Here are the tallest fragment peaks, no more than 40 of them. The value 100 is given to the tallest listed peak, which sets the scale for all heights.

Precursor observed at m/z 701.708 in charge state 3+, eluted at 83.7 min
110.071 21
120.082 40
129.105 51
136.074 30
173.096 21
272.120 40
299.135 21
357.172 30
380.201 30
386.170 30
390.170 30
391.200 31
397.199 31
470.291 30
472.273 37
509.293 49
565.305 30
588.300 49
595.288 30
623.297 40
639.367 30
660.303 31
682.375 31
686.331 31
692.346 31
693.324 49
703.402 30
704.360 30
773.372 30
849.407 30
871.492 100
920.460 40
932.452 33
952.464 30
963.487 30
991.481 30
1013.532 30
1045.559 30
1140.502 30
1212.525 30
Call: AFLADPSAFAVAAPAASAVEVK [0.60] / something else [0.40]
Precursor neutral mass: 2102.102 Da
Assigned peaks: 120.08 imm F | 703.40 y7 | 773.37 b8 | 871.49 y9 | 920.46 b9 | 991.48 b10

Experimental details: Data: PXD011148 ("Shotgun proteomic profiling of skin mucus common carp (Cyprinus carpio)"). Sample organism: Cyprinus carpio. Sample conditions: material: skin mucus; treatment: Ichthyophthirius multifiliis exposure by cohabitation; time: 9 days post-exposure; group: exposed 9 days. The digestion used trypsin. Acquisition was done on TripleTOF 5600.